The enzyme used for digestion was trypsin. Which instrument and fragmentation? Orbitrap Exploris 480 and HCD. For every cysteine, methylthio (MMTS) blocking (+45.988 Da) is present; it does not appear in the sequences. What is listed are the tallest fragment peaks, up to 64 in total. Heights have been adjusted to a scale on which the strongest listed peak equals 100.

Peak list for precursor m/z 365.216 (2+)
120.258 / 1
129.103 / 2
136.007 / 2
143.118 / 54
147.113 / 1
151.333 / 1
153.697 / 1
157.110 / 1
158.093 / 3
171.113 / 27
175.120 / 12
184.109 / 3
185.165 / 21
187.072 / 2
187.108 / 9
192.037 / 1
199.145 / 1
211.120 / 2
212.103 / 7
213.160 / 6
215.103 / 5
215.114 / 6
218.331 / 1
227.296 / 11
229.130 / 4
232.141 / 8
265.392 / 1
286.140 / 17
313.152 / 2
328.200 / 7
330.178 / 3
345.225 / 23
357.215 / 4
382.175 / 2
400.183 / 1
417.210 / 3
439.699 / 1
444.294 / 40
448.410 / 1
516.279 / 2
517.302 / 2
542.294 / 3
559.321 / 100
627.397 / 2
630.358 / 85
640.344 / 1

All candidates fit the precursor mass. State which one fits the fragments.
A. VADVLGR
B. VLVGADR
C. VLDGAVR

Pick A, VADVLGR.

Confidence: very high
Annotation:
a2 143.118
y1-18 157.110
y1-17 158.093
b2 171.113
y1 175.120
VL-28 internal 185.165
AD internal 187.072
DV-28 internal 187.108
VL internal 213.160
DV internal 215.103
y2-17 215.114
y2 232.141
b3 286.140
y3-17 328.200
y3 345.225
y4 444.294
y5-17 542.294
y5 559.321
y6 630.358